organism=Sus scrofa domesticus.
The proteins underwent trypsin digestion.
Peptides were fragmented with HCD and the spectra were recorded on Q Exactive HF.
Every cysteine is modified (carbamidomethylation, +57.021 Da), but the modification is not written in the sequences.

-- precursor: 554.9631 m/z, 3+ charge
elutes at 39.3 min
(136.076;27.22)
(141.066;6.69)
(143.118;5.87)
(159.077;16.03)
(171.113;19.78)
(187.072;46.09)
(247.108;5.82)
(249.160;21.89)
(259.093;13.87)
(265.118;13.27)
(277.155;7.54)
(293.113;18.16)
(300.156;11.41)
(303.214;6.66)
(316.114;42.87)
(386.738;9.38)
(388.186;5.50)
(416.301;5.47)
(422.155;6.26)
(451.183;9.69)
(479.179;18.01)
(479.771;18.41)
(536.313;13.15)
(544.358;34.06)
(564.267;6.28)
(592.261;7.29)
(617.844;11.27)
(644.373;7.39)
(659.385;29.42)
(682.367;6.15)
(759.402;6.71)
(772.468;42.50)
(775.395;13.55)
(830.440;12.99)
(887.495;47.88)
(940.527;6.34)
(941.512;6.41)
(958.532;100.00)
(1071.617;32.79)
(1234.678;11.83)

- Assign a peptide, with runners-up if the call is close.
  IGEEYIADLDQLRK [0.99]

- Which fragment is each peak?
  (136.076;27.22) imm Y
(141.066;6.69) n/a
(143.118;5.87) a2
(159.077;16.03) internal-GE-CO
(171.113;19.78) b2
(187.072;46.09) internal-GE
(247.108;5.82) n/a
(249.160;21.89) internal-YI-CO
(259.093;13.87) internal-EE
(265.118;13.27) internal-EY-CO
(277.155;7.54) internal-YI
(293.113;18.16) internal-EY
(300.156;11.41) b3
(303.214;6.66) y2
(316.114;42.87) internal-GEE
(386.738;9.38) y6^2
(388.186;5.50) n/a
(416.301;5.47) y3
(422.155;6.26) internal-EEY
(451.183;9.69) n/a
(479.179;18.01) internal-GEEY
(479.771;18.41) y8^2
(536.313;13.15) y9^2
(544.358;34.06) y4
(564.267;6.28) a5
(592.261;7.29) b5
(617.844;11.27) y10^2
(644.373;7.39) n/a
(659.385;29.42) y5
(682.367;6.15) y11^2
(759.402;6.71) n/a
(772.468;42.50) y6
(775.395;13.55) y13^2
(830.440;12.99) n/a
(887.495;47.88) y7
(940.527;6.34) y8-H2O
(941.512;6.41) y8-NH3
(958.532;100.00) y8
(1071.617;32.79) y9
(1234.678;11.83) y10

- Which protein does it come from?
  Alpha-1,4 glucan phosphorylase (A0A8D2C2H4), residues 1035 to 1048 (not unique: other genes encoding it, 10).

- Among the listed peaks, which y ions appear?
  y2, y3, y4, y5, y6, y7, y8, y9, y10, y11 and y13.

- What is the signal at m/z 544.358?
  Peak at m/z 544.358, assigned y4: the last 4 residues (QLRK), charge 1+.